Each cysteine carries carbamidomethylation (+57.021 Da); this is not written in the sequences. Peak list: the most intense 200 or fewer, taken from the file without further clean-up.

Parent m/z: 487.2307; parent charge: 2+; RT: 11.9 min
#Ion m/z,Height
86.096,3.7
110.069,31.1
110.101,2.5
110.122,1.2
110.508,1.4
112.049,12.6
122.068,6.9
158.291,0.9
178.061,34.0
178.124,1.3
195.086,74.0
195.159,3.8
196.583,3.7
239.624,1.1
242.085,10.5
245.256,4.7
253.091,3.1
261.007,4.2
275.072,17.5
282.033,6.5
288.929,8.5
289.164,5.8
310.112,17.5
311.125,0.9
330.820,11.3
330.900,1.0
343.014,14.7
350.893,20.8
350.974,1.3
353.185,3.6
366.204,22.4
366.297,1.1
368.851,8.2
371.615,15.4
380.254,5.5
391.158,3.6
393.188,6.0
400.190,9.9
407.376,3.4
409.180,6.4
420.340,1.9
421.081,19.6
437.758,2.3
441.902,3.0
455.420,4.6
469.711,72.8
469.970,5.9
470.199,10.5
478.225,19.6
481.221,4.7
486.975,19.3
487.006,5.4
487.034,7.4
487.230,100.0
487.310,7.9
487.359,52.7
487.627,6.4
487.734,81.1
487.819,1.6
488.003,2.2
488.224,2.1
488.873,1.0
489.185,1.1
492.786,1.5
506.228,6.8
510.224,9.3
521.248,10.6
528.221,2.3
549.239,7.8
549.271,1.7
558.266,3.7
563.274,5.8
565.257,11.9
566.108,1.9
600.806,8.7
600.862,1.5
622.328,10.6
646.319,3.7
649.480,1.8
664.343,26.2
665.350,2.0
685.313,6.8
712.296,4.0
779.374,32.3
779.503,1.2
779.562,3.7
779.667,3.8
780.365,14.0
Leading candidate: GHDVTAMSR
Reliability: very high
Modified residues: none
Calculated mass: 972.4447 Da
Precursor error: +2.2 ppm
Intensity explained: 23%
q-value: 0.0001
Measured neutral mass: 972.447 Da
Order not shown by the fragments: G1-H2, S8-R9
Interpreted peaks:
393.188 → y3
664.343 → y6
779.374 → y7
195.086 → b2
310.112 → b3
409.180 → b4
510.224 → b5
712.296 → b7
646.319 → y6-H2O
391.158 → b8-H2O++
478.225 → parent-H2O++
110.069 → imm. H
665.350 → y6 13C

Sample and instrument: In terms of species, the sample is from Haloferax mediterranei ATCC 33500. Experimental condition: strain: R-4 (ATCC 33500); material: membrane fraction (detergent micelles); genotype: wild type; treatment: anaerobic with 50 mM nitrate (denitrifying); time: 6 days anaerobic incubation; medium: 20% salt water with 0.5% yeast extract; extract: Triton X-100 solubilised membrane proteins; method: reversed-phase peptide LC, positive ESI QTOF, Auto MS/MS. Digestion: trypsin. The fragments were produced by CID.